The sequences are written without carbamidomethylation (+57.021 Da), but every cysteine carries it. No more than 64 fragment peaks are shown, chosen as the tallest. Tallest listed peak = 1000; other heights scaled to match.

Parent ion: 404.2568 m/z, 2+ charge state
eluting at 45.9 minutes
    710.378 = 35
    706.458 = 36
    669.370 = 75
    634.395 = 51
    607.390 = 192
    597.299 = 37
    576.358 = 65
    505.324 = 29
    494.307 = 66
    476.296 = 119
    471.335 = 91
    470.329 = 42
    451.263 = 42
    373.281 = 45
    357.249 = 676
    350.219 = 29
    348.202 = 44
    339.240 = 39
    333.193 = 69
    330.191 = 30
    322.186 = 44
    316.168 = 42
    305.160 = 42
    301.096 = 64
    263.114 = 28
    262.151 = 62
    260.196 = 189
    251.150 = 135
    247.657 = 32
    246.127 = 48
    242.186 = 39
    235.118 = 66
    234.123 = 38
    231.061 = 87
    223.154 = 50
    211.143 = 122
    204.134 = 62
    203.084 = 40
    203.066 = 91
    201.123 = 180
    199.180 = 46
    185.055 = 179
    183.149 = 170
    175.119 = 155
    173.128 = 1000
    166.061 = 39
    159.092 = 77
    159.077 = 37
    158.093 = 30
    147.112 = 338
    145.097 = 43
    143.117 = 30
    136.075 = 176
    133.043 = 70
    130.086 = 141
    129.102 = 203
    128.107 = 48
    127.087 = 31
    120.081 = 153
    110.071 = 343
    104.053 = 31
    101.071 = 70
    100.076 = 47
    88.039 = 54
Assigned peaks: immonium H (110.071), y1-H2O (129.102), y1-NH3 (130.086), y1 (147.112), a2 (173.128), b2 (201.123), y2-H2O (242.186), y4^2 (247.657), y2 (260.196), int. LPH (348.202), y4-H2O (476.296), y4 (494.307), y5 (607.390)
Candidate peptides:
1) SLLPHLK | leaning
2) SLLHPLK | doubtful
The peaks leave doubt about the order of one residue pair.
Observed mass: 806.499 Da

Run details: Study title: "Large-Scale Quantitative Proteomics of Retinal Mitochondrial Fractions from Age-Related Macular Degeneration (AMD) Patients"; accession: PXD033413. organism=Homo sapiens. Sample conditions: material: retinal pigment epithelium, organelle-enriched fraction; clinical group: early AMD (Minnesota Grading System stage 2). Proteolysis was carried out with trypsin. Tandem mass spectra were obtained on Orbitrap Fusion Lumos.